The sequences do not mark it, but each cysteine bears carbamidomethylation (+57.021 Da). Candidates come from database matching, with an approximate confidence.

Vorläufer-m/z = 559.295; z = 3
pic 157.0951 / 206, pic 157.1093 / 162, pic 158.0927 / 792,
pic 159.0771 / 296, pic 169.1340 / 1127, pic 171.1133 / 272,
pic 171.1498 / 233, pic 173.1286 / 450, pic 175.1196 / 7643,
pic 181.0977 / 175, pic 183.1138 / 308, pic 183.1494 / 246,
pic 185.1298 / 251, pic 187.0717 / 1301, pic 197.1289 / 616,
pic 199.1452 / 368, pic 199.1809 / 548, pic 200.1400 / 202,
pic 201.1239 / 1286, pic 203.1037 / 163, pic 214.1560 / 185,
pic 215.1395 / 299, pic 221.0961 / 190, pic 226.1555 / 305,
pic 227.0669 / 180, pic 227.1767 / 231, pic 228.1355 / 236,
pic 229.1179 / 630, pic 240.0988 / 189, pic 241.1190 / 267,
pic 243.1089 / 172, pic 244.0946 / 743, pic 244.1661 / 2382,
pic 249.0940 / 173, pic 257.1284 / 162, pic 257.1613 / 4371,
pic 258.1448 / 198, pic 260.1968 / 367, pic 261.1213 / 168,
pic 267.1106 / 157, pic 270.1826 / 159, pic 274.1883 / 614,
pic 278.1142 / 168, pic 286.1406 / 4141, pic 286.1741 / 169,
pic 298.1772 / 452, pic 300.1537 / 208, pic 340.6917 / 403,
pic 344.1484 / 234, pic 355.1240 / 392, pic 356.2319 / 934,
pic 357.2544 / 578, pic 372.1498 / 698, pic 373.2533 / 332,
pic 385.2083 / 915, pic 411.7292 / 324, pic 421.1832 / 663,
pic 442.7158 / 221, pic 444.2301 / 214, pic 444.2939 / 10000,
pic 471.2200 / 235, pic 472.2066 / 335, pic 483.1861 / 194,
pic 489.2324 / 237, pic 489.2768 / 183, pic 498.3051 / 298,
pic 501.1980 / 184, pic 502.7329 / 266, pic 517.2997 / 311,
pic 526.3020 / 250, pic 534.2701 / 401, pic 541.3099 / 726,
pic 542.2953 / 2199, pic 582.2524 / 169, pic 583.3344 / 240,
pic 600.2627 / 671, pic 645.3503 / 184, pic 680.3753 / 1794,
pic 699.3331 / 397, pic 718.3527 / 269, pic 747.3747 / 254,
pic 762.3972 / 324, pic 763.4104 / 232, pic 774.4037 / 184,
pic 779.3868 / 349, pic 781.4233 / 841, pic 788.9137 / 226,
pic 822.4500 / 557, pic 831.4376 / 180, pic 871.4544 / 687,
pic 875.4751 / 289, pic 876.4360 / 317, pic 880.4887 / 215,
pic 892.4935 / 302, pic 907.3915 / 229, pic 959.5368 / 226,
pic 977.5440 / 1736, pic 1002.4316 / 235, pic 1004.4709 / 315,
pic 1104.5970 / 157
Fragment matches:
mz,ion
260.1968,y2 +IK
526.3020,y4 +HE
680.3753,y6 +PG
340.6917,y6²⁺
781.4233,y7 +T
880.4887,y8 +V
977.5440,y9 +P
489.2768,y9²⁺
788.9137,y14²⁺
229.1179,b2 +VE
344.1484,b3 +D
472.2066,b4 +Q
600.2627,b5 +Q
699.3331,b6 +V
763.4104,y7-H2O
959.5368,y9-H2O
582.2524,b5-H2O
201.1239,a2
Likeliest peptide: VEDQQVPVTPGHEIK
Certainty: secure, 99%
Other candidates: nothing close
PTMs: none
Formula: C73H118N20O25
Calculated mass: 1674.8577 Da
Intensity explained: 15%
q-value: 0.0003
Stretches of unproven order: P10-G11, H12-E13, I14-K15

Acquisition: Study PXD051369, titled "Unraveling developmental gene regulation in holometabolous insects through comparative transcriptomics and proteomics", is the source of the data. The origin of the sample is Bombyx mori. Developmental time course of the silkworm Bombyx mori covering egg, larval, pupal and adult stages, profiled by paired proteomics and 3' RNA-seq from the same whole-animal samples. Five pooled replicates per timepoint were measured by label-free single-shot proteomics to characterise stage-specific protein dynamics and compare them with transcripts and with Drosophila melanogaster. Proteins were cut into peptides with trypsin. Run on Orbitrap Exploris 480, fragmented with HCD.